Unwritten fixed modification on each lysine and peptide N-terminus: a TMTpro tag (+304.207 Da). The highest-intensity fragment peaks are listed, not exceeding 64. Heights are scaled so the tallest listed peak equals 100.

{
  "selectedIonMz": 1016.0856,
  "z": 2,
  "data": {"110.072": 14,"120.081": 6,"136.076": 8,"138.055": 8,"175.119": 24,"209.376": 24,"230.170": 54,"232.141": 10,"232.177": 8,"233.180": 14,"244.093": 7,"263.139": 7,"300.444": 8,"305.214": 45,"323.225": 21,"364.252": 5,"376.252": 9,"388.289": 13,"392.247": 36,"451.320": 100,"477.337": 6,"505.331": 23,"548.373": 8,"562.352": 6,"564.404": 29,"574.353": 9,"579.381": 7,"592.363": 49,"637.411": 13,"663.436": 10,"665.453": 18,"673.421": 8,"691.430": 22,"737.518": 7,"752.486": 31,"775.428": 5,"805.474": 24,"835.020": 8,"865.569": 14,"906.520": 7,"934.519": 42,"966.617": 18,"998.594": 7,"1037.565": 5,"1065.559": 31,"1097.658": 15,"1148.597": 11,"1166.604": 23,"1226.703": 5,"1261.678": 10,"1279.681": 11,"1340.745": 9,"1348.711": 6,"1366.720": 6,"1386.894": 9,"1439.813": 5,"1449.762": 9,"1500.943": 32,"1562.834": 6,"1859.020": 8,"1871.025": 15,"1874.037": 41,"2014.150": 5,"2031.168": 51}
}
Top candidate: SLSVNEMTLSTLK
Confidence: 99%
PTMs: only the fixed ones
Chemical formula: C76[13C]14H157N17[15N]4O28S
Calculated mass: 2030.1579 Da
Precursor error: -0.6 ppm
Explained intensity: 64%
Backbone bonds with an ion: 12 of 12
Source protein: Dihydropyrimidine dehydrogenase [NADP(+)] (DPYD, Q12882)
Location: 260-272
Species: Homo sapiens
Neutral mass: 2030.157 Da
Order taken from the database: none
Assigned peaks: 451.320 y1, 2031.168 parent, 592.363 b3, 305.214 intact tag, 934.519 b6, 392.247 b1, 752.486 y4, 1065.559 b7, 564.404 y2, 805.474 b5, 505.331 b2, 1166.604 b8, 691.430 b4, 966.617 y6, 665.453 y3, 1097.658 y7, 865.569 y5, 1279.681 b9, 1148.597 b8-H2O, 663.436 a4, 1261.678 b9-H2O, 1449.762 b11-H2O, 1340.745 y9, 574.353 b3-H2O, 673.421 b4-H2O, 244.093 int NE, 906.520 a6, 1348.711 b10-H2O, 1366.720 b10, 477.337 a2, 1562.834 b12-H2O, 1226.703 y8, 364.252 a1, 1037.565 a7, 1439.813 y10

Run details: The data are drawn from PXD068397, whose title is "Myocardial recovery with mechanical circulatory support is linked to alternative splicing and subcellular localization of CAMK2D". Origin (species): Homo sapiens. Peptides were generated by digestion with trypsin. The data come from Q Exactive HF-X. The peak lists were processed by MaxQuant, which moves fragments of known charge to their 1+ m/z.